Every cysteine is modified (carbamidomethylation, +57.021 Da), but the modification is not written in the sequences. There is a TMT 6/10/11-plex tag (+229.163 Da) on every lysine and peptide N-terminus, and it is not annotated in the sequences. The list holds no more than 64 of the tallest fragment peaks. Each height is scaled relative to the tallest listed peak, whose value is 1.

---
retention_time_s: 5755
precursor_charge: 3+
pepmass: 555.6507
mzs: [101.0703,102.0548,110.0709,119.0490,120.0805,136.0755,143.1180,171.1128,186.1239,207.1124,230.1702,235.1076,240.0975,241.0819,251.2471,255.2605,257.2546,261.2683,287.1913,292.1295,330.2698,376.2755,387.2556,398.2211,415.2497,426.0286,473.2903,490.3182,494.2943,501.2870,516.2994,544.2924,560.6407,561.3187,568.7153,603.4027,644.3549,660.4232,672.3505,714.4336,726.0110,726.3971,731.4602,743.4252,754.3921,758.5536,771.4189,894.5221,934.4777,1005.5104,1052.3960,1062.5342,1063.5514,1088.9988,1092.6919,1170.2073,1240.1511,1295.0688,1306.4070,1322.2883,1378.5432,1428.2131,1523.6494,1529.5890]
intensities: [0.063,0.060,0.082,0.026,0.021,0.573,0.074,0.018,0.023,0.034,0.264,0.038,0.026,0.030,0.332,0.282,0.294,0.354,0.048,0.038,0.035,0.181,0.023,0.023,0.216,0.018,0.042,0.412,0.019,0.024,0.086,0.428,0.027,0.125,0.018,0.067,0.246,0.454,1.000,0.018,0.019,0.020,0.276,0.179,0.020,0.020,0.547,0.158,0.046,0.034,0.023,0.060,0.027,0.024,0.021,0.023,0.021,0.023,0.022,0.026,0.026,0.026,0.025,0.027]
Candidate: GQEQVYAGLNK 0.99
Modified residues: only the fixed ones
Molecular formula: C68[13C]8H123N17[15N]2O22
Matched intensity: 73%
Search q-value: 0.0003
Organism: Mytilus galloprovincialis
Order not fixed by the main ion series: none
Identified fragments:
101.0703 Imm-Q
102.0548 Imm-E
136.0755 Imm-Y
143.1180 internal-GL-CO
171.1128 internal-GL
207.1124 internal-YA-CO
230.1702 cleaved tag
235.1076 internal-YA
287.1913 b1
292.1295 internal-YAG
376.2755 y1
387.2556 a2
398.2211 b2-NH3
415.2497 b2
473.2903 y2-NH3
490.3182 y2
516.2994 a3
544.2924 b3
603.4027 y3
644.3549 a4
660.4232 y4
672.3505 b4
714.4336 y5-NH3
731.4602 y5
743.4252 a5
754.3921 b5-NH3
771.4189 b5
894.5221 y6
934.4777 b6
1005.5104 b7
1062.5342 b8

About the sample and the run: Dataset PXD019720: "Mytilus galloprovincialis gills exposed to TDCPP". Material from Mytilus galloprovincialis was analysed. The sample: run type: fraction series; material: gills; mixed conditions: control, solvent control (acetone) and TDCPP 10 µg/L at 7 and 28 days; extract: high pH reversed-phase peptide fraction; fraction: fraction 4. Peptides were generated by digestion with trypsin. Mass spectrometer: LTQ Orbitrap Elite.